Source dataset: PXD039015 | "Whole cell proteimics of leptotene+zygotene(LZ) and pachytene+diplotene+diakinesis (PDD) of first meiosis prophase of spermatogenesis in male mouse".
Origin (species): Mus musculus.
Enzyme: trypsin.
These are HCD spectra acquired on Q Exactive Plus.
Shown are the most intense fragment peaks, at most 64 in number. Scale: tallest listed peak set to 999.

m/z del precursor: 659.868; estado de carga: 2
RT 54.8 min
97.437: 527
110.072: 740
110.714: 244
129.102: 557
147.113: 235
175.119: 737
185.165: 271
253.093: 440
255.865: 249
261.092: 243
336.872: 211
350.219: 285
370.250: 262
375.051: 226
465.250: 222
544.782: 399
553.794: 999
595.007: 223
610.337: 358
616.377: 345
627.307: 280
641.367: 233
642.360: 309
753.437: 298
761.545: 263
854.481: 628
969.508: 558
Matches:
1. VLHDTHAVVTAR (0.99)
Modified residues: none
Molecular formula: C57H95N19O17
Calculated monoisotopic mass: 1317.7153 Da
Share of listed intensity explained: 61%
Backbone bonds with an ion: 7 of 11
From protein: Adenosine deaminase domain-containing protein 1 (Adad1, Q5SUE7)
Location: 309-320
Residues whose order the peaks leave open: A7-A11
Identified fragments: 553.794 y(10)^2+ | 110.072 imm H | 175.119 y(1) | 854.481 y(8) | 969.508 y(9) | 253.093 HD internal | 544.782 y(10)-H2O^2+ | 610.337 y(11)^2+ | 616.377 y(6) | 753.437 y(7) | 350.219 b(3) | 185.165 a(2) | 465.250 b(4)